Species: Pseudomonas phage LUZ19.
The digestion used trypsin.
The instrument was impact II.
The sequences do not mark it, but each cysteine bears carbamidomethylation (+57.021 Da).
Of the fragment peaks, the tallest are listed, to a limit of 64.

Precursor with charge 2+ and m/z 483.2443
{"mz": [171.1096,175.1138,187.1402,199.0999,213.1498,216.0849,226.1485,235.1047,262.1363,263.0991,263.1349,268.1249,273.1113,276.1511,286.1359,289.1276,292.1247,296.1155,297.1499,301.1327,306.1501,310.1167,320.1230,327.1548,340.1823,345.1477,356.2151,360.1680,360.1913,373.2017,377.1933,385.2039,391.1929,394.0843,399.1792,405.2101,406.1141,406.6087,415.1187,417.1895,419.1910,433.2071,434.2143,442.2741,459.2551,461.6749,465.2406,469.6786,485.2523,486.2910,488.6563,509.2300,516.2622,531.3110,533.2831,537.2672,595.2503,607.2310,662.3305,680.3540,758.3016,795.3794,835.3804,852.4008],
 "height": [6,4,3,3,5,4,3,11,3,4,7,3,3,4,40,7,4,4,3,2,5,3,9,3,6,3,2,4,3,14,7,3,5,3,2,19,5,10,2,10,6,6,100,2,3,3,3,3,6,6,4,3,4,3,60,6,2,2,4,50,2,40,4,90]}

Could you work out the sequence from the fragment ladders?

For precursor m/z 483.2443 and charge 2+: neutral mass 964.474 Da.

Series: y; read from: C-terminus; start: water plus a proton (19.018):
y(n) 377.1933: +358.1755 = a gap of unknown composition
y(n) 434.2143: +57.0210 = G
y(n) 533.2831: +99.0688 = V
y(n) 680.3540: +147.0709 = F
y(n) 795.3794: +115.0254 = D
y(n) 852.4008: +57.0214 = G
The gap from the last y ion to the whole peptide (MH+) is 113.08, which corresponds to L/I

b series | from N-terminus | start H+ (1.007):
b2 171.1096: +170.1023 = possibly A + V, or G + L/I (order not shown)
b3 286.1359: +115.0263 = D
b4 433.2071: +147.0712 = F

That gives LGDFVG[358.1755 Da]; these steps do not settle the rest. Read L as L or I.

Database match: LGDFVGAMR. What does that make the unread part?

Gap 358.1755 -> AMR (358.179)
The whole peptide comes to 964.480 Da, against 964.474 measured.

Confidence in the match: 99%
Ions assigned: 434.21 [y_4], 852.40 [y_8], 533.28 [y_5], 680.35 [y_6], 795.38 [y_7], 286.14 [b_3], 405.21 [a_4], 235.10 [int(DF-CO)], 417.19 [y_4-NH3], 320.12 [int(GDF)], 289.13 [y_2-NH3], 377.19 [y_3], 419.19 [int(GDFV)], 433.21 [b_4], 171.11 [b_2], 516.26 [y_5-NH3], 263.10 [int(DF)], 835.38 [y_8-NH3], 360.17 [y_3-NH3], 268.12 [b_3-H2O]